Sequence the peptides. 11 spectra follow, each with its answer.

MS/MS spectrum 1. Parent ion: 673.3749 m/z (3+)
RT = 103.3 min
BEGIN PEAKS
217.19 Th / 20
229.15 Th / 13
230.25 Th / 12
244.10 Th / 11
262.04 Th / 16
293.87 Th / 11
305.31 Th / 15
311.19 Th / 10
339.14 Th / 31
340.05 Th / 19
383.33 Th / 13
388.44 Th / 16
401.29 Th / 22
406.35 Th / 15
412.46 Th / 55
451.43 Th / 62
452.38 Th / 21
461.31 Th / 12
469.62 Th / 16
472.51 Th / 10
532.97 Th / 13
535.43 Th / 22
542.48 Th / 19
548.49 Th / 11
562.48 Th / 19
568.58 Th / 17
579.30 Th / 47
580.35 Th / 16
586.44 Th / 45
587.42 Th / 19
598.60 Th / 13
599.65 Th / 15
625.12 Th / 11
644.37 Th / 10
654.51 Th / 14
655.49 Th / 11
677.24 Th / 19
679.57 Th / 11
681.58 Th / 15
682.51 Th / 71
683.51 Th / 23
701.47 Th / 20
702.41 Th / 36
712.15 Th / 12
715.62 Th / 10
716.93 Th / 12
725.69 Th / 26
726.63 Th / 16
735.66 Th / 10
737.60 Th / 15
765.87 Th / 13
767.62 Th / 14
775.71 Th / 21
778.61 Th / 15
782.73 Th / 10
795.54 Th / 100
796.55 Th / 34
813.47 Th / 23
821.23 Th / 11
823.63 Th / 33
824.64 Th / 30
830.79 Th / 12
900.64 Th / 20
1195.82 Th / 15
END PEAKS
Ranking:
#1 (tmtpro)-TEFIPSTDPFQK(tmtpro) [99%]
PTMs: a TMTpro tag on the N-terminus and a TMTpro tag on K12; Precursor error: +0.6 ppm
Peak assignments: [(795.54, "b4"), (682.51, "b3"), (451.43, "y1"), (412.46, "y4^2+"), (579.30, "y2"), (796.55, "b4 isotope"), (823.63, "y4"), (683.51, "b3 isotope"), (535.43, "b2"), (775.71, "b11-18^2+"), (452.38, "y1 isotope"), (562.48, "y2-17"), (580.35, "y2 isotope"), (406.35, "b1"), (1195.82, "b8"), (654.51, "a3"), (598.60, "b8^2+")]

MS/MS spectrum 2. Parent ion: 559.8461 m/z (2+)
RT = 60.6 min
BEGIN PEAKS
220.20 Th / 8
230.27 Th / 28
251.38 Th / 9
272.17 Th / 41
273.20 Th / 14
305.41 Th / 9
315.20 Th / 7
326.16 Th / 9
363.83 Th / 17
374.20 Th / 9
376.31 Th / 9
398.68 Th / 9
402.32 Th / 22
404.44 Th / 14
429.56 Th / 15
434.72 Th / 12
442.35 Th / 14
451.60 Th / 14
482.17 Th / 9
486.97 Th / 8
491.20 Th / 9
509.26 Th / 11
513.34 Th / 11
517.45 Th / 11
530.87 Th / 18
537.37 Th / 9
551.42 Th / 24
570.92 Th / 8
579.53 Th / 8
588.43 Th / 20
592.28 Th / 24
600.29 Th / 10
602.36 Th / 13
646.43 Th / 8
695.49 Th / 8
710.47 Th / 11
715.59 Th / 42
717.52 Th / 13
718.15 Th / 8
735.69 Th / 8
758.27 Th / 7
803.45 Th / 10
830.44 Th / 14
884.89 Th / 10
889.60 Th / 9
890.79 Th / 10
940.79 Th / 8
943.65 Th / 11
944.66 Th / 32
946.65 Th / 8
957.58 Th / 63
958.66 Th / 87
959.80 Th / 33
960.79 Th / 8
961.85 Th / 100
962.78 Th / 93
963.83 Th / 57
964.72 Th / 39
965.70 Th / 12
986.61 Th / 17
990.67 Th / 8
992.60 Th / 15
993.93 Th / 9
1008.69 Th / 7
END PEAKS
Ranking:
#1 (tmtpro)-VLAELNR [99%]
PTMs: a TMTpro tag on the N-terminus; Precursor error: -0.3 ppm
Peak assignments: [(715.59, "y6"), (272.17, "y2-17"), (944.66, "b6"), (402.32, "y3"), (588.43, "b3"), (830.44, "b5"), (404.44, "b1"), (717.52, "b4"), (602.36, "y5"), (513.34, "y4-18"), (517.45, "b2"), (376.31, "a1")]

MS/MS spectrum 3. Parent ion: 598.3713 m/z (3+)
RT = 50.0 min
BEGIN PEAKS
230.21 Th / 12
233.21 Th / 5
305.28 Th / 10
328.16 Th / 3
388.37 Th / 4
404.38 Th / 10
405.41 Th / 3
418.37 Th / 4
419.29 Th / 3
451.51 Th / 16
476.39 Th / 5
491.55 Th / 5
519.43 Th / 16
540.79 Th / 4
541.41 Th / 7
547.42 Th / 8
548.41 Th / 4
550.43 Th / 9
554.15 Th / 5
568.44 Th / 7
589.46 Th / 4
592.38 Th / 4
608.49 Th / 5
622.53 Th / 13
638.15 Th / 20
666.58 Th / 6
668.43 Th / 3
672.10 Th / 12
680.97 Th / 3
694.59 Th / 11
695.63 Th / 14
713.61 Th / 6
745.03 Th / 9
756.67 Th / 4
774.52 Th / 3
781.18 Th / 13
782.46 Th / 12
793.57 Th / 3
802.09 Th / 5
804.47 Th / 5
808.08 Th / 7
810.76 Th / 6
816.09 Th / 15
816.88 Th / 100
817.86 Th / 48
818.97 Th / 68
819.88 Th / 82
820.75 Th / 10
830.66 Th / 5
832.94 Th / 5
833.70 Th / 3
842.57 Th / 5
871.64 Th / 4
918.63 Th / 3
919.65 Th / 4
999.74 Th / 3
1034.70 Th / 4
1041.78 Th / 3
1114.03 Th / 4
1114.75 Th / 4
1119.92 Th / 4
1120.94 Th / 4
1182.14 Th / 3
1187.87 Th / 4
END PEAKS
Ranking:
#1 (tmtpro)-VDK(tmtpro)EYVK(tmtpro) [90%]
PTMs: a TMTpro tag on the N-terminus, a TMTpro tag on K3 and a TMTpro tag on K7; Precursor error: +0.3 ppm
Peak assignments: [(638.15, "y5^2+"), (519.43, "b2"), (451.51, "y1"), (695.63, "y6^2+ or y3-18"), (622.53, "b5^2+"), (672.10, "b6^2+"), (404.38, "b1"), (550.43, "y2"), (713.61, "y3"), (842.57, "y4"), (405.41, "b1 isotope")]

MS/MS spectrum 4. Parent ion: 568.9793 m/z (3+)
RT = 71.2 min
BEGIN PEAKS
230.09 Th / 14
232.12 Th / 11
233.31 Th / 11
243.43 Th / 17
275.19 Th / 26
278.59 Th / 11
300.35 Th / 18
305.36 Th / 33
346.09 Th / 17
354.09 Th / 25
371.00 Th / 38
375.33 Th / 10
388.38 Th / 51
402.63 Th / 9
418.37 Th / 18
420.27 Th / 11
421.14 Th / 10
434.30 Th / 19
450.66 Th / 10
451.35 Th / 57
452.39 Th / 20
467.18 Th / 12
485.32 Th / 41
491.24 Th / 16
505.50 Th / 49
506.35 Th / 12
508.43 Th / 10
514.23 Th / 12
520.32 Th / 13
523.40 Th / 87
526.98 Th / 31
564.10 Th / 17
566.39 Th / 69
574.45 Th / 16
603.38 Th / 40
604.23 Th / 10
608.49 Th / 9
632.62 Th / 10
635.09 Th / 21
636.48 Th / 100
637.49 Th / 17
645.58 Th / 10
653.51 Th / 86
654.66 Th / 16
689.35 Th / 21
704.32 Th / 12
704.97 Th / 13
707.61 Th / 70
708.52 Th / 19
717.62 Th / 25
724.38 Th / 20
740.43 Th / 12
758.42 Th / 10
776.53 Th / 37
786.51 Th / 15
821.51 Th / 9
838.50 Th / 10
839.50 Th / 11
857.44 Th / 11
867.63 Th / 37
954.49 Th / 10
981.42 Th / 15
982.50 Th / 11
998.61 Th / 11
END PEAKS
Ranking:
#1 (tmtpro)-FALAC(cam)NASDK(tmtpro) [99%]
PTMs: a TMTpro tag on the N-terminus, carbamidomethylation on C5 and a TMTpro tag on K10; Precursor error: -0.1 ppm
Peak assignments: [(636.48, "b3"), (523.40, "b2"), (653.51, "y3"), (707.61, "b4"), (566.39, "y2"), (451.35, "y1"), (867.63, "b5"), (526.98, "b7^2+"), (724.38, "y4"), (434.30, "b5^2+ or y1-17"), (708.52, "b4 isotope"), (637.49, "b3 isotope"), (654.66, "y3 isotope"), (998.61, "y6"), (838.50, "y5"), (608.49, "a3")]

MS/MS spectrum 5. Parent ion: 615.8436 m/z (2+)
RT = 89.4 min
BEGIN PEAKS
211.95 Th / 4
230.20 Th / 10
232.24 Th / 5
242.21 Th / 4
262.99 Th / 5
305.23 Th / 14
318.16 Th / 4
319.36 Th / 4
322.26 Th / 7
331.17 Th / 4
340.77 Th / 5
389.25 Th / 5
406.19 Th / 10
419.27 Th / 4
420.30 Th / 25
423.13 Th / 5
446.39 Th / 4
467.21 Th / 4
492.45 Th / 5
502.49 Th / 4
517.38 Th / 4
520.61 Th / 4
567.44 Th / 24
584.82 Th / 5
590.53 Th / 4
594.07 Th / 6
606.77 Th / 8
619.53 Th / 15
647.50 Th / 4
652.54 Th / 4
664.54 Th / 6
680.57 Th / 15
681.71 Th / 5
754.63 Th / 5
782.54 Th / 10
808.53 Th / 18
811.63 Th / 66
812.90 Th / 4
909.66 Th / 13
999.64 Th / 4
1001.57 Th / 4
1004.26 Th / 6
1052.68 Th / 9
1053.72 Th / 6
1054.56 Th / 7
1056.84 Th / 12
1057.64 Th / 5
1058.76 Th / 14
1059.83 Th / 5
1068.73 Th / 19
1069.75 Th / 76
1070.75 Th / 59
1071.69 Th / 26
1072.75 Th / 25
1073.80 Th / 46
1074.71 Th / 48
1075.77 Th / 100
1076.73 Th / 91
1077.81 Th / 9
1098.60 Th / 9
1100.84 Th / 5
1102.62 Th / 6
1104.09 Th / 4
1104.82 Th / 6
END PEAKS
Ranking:
#1 (tmtpro)-DFLQTFR [95%]
PTMs: a TMTpro tag on the N-terminus; Precursor error: -0.2 ppm
Peak assignments: [(811.63, "y6"), (420.30, "b1"), (567.44, "b2"), (808.53, "b4"), (680.57, "b3"), (305.23, "y2-17"), (909.66, "b5"), (1056.84, "b6"), (322.26, "y2"), (664.54, "y5"), (681.71, "b3 isotope"), (1057.64, "b6 isotope"), (652.54, "a3"), (647.50, "y5-17")]

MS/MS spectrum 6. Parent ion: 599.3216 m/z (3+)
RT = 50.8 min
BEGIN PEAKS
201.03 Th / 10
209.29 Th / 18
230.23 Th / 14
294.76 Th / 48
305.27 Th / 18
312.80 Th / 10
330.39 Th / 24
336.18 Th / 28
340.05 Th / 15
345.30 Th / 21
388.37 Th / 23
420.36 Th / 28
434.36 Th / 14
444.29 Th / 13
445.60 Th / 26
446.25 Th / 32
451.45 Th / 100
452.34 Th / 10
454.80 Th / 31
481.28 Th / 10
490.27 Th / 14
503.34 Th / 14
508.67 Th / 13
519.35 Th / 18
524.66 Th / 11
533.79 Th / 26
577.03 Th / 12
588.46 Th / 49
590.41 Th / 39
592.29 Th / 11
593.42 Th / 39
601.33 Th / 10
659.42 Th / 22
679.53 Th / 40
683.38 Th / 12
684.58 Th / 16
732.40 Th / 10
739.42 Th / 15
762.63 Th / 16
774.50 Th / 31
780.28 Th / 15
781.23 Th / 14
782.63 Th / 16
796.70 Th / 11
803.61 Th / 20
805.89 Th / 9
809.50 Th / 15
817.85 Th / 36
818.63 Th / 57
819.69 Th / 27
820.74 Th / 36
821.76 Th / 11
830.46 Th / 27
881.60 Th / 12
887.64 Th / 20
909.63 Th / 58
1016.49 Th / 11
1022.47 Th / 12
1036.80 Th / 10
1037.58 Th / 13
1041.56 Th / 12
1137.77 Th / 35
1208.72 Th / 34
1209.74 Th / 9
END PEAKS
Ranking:
#1 (tmtpro)-DVC(cam)TELDAHK(tmtpro) [99%]
PTMs: a TMTpro tag on the N-terminus, carbamidomethylation on C3 and a TMTpro tag on K10; Precursor error: -0.1 ppm
Peak assignments: [(451.45, "y1"), (909.63, "b5"), (588.46, "y2"), (294.76, "y2^2+"), (679.53, "b3"), (593.42, "precursor-18^3+"), (1137.77, "b7"), (1208.72, "b8"), (446.25, "b5-18^2+"), (774.50, "y4"), (420.36, "b1"), (330.39, "y3^2+"), (659.42, "y3"), (887.64, "y5"), (519.35, "b2"), (434.36, "y1-17"), (444.29, "y5^2+"), (1022.47, "b6"), (1016.49, "y6"), (452.34, "y1 isotope"), (1209.74, "b8 isotope")]

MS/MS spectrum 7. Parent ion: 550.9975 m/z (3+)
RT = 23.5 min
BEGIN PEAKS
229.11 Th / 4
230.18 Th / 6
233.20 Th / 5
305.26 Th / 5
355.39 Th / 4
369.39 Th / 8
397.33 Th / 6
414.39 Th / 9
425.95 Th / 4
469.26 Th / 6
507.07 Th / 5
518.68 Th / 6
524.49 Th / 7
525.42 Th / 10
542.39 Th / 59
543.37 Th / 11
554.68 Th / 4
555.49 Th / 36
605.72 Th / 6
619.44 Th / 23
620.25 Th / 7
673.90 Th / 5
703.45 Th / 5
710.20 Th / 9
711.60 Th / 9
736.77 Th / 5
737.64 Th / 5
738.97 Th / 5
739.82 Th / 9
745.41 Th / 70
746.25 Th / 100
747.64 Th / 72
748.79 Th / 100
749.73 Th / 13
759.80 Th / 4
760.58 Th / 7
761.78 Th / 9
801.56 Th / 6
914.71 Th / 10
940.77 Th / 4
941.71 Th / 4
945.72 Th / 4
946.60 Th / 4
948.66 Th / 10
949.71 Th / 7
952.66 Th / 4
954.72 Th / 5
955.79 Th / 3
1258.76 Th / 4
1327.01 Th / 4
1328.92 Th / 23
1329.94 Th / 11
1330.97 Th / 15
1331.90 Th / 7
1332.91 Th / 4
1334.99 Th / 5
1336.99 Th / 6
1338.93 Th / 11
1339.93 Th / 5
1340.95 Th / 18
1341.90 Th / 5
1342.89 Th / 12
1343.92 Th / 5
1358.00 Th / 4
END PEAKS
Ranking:
#1 (tmtpro)-K(tmtpro)LSGDQPAAR [99%]
PTMs: a TMTpro tag on the N-terminus and a TMTpro tag on K1; Precursor error: -0.2 ppm
Peak assignments: [(542.39, "y5"), (555.49, "b5^2+"), (619.44, "b6^2+"), (543.37, "y5 isotope"), (525.42, "y5-17"), (914.71, "y9"), (414.39, "y4"), (369.39, "b1^2+"), (397.33, "y4-17"), (801.56, "y8"), (737.64, "b1"), (703.45, "b8^2+"), (738.97, "b9^2+"), (1334.99, "b7"), (425.95, "b2^2+")]

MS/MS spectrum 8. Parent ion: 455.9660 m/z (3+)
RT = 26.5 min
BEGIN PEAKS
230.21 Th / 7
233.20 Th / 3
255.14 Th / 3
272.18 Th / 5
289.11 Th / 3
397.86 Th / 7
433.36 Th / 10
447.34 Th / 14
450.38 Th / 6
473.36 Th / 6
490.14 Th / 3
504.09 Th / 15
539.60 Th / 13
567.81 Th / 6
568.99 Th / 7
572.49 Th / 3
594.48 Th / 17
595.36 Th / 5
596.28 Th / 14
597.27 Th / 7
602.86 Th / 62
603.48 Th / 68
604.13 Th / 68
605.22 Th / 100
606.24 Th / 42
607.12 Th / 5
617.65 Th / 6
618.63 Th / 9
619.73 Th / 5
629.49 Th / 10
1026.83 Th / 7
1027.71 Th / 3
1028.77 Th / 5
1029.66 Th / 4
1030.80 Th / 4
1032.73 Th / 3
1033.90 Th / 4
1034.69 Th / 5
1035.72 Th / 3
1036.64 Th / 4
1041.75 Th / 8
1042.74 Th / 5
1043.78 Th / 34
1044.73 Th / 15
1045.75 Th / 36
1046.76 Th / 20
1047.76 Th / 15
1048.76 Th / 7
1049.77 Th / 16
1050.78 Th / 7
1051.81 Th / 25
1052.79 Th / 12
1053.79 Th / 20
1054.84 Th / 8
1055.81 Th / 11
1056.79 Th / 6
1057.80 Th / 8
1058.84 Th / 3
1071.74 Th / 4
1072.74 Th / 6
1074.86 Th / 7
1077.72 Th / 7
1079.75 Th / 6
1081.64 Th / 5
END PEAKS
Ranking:
#1 (tmtpro)-K(tmtpro)GVLANR [90%]
PTMs: a TMTpro tag on the N-terminus and a TMTpro tag on K1; Precursor error: +0.9 ppm
Peak assignments: [(504.09, "b4^2+"), (447.34, "b3^2+"), (596.28, "b6^2+"), (539.60, "b5^2+"), (629.49, "y6"), (1077.72, "b5"), (473.36, "y4"), (272.18, "y2-17"), (289.11, "y2"), (572.49, "y5")]

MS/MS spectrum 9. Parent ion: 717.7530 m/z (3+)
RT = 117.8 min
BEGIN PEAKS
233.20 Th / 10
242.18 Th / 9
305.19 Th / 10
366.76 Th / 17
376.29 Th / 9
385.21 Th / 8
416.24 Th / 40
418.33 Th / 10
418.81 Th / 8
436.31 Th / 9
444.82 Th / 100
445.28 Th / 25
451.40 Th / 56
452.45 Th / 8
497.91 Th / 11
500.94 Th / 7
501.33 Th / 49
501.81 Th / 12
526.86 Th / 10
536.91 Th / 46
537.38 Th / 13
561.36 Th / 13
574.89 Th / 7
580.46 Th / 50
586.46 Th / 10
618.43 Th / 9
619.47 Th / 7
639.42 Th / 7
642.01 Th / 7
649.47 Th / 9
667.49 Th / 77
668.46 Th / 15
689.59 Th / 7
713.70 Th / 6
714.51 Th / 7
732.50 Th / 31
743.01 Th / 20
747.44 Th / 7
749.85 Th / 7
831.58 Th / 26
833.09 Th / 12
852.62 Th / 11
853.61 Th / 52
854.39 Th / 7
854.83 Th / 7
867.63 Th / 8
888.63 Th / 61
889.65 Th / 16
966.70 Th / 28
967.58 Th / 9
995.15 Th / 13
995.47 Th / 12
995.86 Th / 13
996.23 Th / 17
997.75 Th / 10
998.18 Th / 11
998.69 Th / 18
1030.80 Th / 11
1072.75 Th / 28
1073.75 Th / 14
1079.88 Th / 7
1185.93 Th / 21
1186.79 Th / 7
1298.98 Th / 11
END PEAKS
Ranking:
#1 (tmtpro)-AGQGNVGLALLWSEK(tmtpro) [99%]
PTMs: a TMTpro tag on the N-terminus and a TMTpro tag on K15; Precursor error: +1.2 ppm
Peak assignments: [(444.82, "b7^2+"), (667.49, "y3"), (888.63, "b7 or y14^2+"), (451.40, "y1"), (853.61, "y4"), (580.46, "y2"), (501.33, "b8^2+"), (536.91, "b9^2+"), (732.50, "b5"), (966.70, "y5"), (1072.75, "b9"), (831.58, "b6"), (1185.93, "b10"), (743.01, "b12^2+"), (366.76, "b5^2+"), (668.46, "y3 isotope"), (1073.75, "b9 isotope"), (561.36, "b3"), (1298.98, "b11"), (618.43, "b4"), (967.58, "y5 isotope"), (649.47, "y3-18"), (376.29, "b1"), (452.45, "y1 isotope"), (1186.79, "b10 isotope"), (1079.88, "y6"), (714.51, "b5-18")]

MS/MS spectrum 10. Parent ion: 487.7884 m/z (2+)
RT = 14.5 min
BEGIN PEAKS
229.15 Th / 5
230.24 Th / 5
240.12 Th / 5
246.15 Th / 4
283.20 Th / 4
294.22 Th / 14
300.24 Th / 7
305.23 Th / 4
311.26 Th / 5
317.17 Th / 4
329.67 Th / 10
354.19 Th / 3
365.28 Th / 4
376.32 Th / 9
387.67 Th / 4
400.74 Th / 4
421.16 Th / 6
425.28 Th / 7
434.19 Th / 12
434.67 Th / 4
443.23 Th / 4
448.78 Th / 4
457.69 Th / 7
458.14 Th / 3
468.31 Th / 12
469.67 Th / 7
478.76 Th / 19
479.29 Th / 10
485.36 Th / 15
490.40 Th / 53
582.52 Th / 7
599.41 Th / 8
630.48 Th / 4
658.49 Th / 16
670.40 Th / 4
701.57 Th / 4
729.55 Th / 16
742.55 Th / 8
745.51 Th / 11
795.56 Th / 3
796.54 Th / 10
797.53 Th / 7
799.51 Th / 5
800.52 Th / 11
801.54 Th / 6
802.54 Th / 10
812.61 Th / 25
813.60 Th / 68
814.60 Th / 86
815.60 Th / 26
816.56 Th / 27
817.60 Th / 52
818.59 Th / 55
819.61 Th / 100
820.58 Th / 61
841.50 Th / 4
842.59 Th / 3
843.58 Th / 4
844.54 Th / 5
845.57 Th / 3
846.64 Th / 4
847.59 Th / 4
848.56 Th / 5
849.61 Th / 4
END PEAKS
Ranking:
#1 (tmtpro)-ANPAAAR [95%]
PTMs: a TMTpro tag on the N-terminus; Precursor error: -0.7 ppm
Peak assignments: [(490.40, "b2"), (478.76, "precursor-18^2+"), (729.55, "b5"), (658.49, "b4"), (485.36, "y5"), (468.31, "y5-17"), (800.52, "b6"), (376.32, "b1"), (599.41, "y6"), (801.54, "b6 isotope"), (229.15, "y2-17"), (317.17, "y3"), (246.15, "y2"), (630.48, "a4")]

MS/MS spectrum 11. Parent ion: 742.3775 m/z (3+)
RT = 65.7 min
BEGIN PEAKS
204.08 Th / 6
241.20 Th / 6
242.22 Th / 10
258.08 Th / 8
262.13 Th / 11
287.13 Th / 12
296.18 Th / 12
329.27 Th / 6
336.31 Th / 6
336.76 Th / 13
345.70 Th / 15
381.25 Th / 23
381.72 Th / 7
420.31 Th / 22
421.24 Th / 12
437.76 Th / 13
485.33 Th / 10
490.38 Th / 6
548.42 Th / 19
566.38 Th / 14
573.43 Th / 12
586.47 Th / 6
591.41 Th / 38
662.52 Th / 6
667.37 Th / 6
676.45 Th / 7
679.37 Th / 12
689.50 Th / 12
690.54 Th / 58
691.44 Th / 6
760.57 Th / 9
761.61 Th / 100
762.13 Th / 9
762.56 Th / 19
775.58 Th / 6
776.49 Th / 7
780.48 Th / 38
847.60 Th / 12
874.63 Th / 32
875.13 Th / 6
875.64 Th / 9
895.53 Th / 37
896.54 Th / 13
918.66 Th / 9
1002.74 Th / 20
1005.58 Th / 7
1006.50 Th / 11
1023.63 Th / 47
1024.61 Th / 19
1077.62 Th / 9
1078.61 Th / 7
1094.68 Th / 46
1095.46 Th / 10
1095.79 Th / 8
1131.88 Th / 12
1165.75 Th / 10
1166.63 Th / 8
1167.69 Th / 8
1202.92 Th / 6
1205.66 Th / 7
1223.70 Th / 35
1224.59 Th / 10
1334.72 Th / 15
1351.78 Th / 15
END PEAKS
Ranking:
#1 (tmtpro)-QGTVALQEAQDTMQGTSR [99%]
PTMs: a TMTpro tag on the N-terminus; Precursor error: +1.3 ppm
Peak assignments: [(761.61, "b5"), (690.54, "b4"), (1023.63, "y9"), (1094.68, "y10"), (780.48, "y7"), (591.41, "b3"), (895.53, "y8"), (1223.70, "y11"), (874.63, "b6"), (420.31, "y4"), (1002.74, "b7"), (548.42, "y5"), (1024.61, "y9 isotope"), (1351.78, "y12"), (1334.72, "y12-17"), (896.54, "y8 isotope"), (573.43, "b3-18"), (1131.88, "b8"), (679.37, "y6"), (262.13, "y2"), (1224.59, "y11 isotope"), (1077.62, "y10-17"), (1078.61, "y10-17 isotope"), (1005.58, "y9-18"), (1205.66, "y11-18"), (676.45, "y12^2+"), (1202.92, "b9"), (667.37, "y12-18^2+"), (490.38, "b2"), (691.44, "b4 isotope")]

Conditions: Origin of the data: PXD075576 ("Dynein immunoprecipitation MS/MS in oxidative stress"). Origin (species): Homo sapiens. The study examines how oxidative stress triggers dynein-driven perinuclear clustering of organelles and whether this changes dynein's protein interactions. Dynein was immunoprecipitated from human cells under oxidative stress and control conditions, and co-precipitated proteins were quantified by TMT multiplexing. Proteolysis: trypsin. Instrument and fragmentation method: Orbitrap Eclipse, HCD. Fragment masses are of low resolution, good to about 0.5 m/z.